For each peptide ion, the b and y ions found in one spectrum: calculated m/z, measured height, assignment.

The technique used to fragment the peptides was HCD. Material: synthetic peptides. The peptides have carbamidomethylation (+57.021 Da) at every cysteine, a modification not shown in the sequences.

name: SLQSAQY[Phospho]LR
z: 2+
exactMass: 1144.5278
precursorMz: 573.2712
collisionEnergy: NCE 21
mass: [175.12,201.12,288.20,329.18,330.15,365.67,416.21,473.21,487.25,529.76,531.23,615.31,659.29,730.33,817.36,858.34,945.42]
RelativeIntensity: [9,23,5,21,3,1,10,100,9,7,16,2,28,24,79,3,9]
ion: ["y1","b2","y2","b3","y4++","y5++","b4","y7++","b5","y8++","y3","b6","y4","y5","y6","b7","y7"]

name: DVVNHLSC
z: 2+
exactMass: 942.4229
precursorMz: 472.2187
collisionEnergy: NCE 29
mass: [179.05,215.10,266.08,314.17,379.16,414.71,428.21,516.22,565.27,630.27,678.36,729.33,765.39]
RelativeIntensity: [62,69,24,4,5,2,1,22,13,35,12,100,13]
ion: ["y1","b2","y2","b3","y3","y7++","b4","y4","b5","y5","b6","y6","b7"]

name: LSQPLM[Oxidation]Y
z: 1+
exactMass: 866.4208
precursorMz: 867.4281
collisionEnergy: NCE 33
mass: [182.08,201.12,329.12,329.18,426.23,442.20,539.25,667.31,686.35]
RelativeIntensity: [1,3,78,7,9,14,100,3,2]
ion: ["y1","b2","y2","b3","b4","y3","y4","y5","b6"]

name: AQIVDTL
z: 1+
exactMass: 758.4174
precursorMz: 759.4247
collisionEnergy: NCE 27
mass: [132.10,200.10,233.15,313.19,348.18,412.26,447.24,527.28,560.33,628.33]
RelativeIntensity: [4,63,6,100,6,56,18,32,19,61]
ion: ["y1","b2","y2","b3","y3","b4","y4","b5","y5","b6"]

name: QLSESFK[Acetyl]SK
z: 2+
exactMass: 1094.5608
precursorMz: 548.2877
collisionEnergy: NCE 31
mass: [147.11,234.14,242.15,329.18,404.25,427.72,551.32,638.35,767.39,854.43,949.46,967.51]
RelativeIntensity: [9,28,11,1,26,1,26,73,23,100,1,11]
ion: ["y1","y2","b2","b3","y3","y7++","y4","y5","y6","y7","b8","y8"]

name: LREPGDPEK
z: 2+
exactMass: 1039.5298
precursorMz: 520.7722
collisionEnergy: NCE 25
mass: [147.11,270.19,276.16,373.21,399.24,447.72,642.31,668.34,771.35,894.43]
RelativeIntensity: [9,1,2,89,3,1,3,100,1,9]
ion: ["y1","b2","y2","y3","b3","b8++","y6","b6","y7","b8"]

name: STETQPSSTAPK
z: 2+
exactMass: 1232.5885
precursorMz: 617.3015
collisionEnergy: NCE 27
mass: [189.09,244.17,315.20,318.13,344.19,416.25,419.18,458.74,503.28,523.26,547.24,590.31,687.37,815.43,916.47,990.44,1045.52]
RelativeIntensity: [11,11,3,8,2,2,10,1,2,2,9,3,100,12,24,1,13]
ion: ["b2","y2","y3","b3","y7++","y4","b4","y9++","y5","y10++","b5","y6","y7","y8","y9","b10","y10"]

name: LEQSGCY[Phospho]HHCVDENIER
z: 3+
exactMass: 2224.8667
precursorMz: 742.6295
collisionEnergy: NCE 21
mass: [175.12,243.13,371.19,458.22,586.26,596.72,654.79,660.33,726.27,775.36,776.31,783.78,856.32,874.43,884.83,928.35,992.38,1026.38,1056.90]
RelativeIntensity: [5,45,28,13,5,4,5,12,12,4,4,21,11,4,67,100,28,6,12]
ion: ["y1","b2","b3","b4","y9++","b9++","y10++","y5","b11++","y6","y11++","b12++","y12++","y7","y13++","y14++","y15++","b16++","y16++"]

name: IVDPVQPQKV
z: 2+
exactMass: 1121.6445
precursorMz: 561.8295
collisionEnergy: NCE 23
mass: [213.16,246.18,328.19,398.24,455.75,471.29,505.29,524.31,599.35,652.37,698.42,795.47,877.48,910.50,1009.57]
RelativeIntensity: [44,6,33,14,25,28,4,3,5,18,2,55,5,100,9]
ion: ["b2","y2","b3","y7++","y8++","y4","y9++","b5","y5","b6","y6","y7","b8","y8","y9"]

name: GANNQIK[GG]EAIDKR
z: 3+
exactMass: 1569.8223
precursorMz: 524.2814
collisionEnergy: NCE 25
mass: [129.07,175.12,243.11,301.68,303.21,357.15,366.21,418.24,485.21,487.27,520.76,531.32,543.82,598.29,602.36,607.85,634.82,664.87,721.89,731.40,1040.51]
RelativeIntensity: [18,7,5,6,21,6,5,7,4,29,3,9,29,5,9,21,8,62,100,14,4]
ion: ["b2","y1","b3","y5++","y2","b4","y6++","y3","b5","y7++","b9++","y4","y8++","b6","y5","y9++","b11++","y10++","y11++","y6","b9"]